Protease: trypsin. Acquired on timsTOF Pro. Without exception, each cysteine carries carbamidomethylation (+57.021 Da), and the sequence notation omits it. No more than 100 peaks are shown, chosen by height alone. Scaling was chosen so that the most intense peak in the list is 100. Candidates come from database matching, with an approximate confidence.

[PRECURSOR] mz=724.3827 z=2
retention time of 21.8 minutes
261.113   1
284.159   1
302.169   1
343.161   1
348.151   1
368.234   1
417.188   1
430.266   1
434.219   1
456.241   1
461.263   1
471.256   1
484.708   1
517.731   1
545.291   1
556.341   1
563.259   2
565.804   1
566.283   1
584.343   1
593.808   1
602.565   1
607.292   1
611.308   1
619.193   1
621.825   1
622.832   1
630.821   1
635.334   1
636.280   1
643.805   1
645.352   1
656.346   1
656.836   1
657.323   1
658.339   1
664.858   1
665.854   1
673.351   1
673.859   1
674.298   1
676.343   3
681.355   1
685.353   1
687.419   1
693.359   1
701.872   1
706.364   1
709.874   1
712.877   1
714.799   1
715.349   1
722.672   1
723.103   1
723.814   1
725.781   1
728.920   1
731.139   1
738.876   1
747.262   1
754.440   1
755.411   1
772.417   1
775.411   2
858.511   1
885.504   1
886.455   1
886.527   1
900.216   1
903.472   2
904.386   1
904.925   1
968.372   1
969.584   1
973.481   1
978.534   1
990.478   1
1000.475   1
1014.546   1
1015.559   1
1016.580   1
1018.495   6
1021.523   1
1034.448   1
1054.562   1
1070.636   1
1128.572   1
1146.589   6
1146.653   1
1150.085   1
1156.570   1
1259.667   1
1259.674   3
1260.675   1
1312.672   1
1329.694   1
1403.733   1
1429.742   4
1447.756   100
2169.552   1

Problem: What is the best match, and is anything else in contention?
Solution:
  TSIKDQVIEMQR (very high, 99%)

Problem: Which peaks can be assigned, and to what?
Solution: 284.159 is b3-H2O, 302.169 is b3, 417.188 is y3-NH3, 430.266 is b4, 434.219 is y3, 545.291 is b5, 563.259 is y4, 621.825 is y10-NH3++, 645.352 is a6, 658.339 is y5-H2O, 664.858 is y11-H2O++, 673.351 is b6, 673.859 is y11++, 676.343 is y5, 772.417 is b7, 775.411 is y6, 885.504 is b8, 903.472 is y7, 1014.546 is b9, 1018.495 is y8, 1146.589 is y9, 1259.674 is y10, 1260.675 is y10 isotope, 1447.756 is prec

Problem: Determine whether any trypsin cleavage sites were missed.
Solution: 1 altogether: after K4.

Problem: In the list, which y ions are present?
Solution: y3, y4, y5, y6, y7, y8, y9, y10 and y11.

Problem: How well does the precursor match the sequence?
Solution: The calculated value is m/z 724.3823, and the resulting error is +0.5 ppm.

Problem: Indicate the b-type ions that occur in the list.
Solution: b3, b4, b5, b6, b7, b8 and b9.